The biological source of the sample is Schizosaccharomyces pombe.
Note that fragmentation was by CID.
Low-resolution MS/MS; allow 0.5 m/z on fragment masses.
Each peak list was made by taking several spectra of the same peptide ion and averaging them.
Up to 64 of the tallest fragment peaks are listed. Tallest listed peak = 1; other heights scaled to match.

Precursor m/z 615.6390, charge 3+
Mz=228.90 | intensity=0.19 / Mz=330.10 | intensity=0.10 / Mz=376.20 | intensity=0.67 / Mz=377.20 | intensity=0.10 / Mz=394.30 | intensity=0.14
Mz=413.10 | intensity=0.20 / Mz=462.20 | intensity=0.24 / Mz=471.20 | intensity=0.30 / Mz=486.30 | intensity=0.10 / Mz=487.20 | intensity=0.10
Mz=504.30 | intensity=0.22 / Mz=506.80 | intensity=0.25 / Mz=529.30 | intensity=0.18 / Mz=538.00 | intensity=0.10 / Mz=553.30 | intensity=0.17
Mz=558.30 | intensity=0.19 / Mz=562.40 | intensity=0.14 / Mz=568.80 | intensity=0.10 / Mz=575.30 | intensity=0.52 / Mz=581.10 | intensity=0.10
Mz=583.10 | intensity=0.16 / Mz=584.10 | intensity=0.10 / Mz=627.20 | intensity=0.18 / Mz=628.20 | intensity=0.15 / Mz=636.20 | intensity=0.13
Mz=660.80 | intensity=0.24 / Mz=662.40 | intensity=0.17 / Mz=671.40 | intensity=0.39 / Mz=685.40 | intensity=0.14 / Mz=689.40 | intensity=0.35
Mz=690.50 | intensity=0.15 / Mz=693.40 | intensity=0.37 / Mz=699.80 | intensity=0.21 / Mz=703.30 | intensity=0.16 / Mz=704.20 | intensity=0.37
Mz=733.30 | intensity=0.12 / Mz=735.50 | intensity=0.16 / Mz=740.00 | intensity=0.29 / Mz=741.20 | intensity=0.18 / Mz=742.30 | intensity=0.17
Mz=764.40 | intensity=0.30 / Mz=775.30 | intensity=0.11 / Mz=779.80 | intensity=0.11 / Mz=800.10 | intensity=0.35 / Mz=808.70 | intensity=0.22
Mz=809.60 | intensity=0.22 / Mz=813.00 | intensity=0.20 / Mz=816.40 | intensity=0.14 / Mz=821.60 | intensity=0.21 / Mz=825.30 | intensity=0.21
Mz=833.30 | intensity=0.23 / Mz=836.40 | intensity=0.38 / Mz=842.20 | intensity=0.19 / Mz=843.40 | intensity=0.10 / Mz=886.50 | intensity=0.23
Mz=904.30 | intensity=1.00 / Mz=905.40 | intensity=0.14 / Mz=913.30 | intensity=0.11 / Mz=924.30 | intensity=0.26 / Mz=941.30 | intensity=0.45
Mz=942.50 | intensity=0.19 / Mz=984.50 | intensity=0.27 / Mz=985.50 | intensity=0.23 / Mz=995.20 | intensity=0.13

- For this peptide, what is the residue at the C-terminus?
  K, that is, lysine.

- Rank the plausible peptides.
  VEVLWNTVAEEAQGDGK
Probability correct: 99%

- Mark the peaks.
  [(904.30, "y(9)"), (376.20, "y(4)"), (575.30, "y(6)"), (941.30, "b(8)"), (671.40, "b(12)^2"), (704.20, "y(7)"), (471.20, "b(8)^2"), (506.80, "b(9)^2"), (833.30, "y(8)"), (504.30, "y(5)"), (821.60, "b(15)^2"), (627.20, "b(5)"), (735.50, "b(13)^2"), (905.40, "y(9) M+1"), (487.20, "y(5)-NH3"), (377.20, "y(4) M+1")]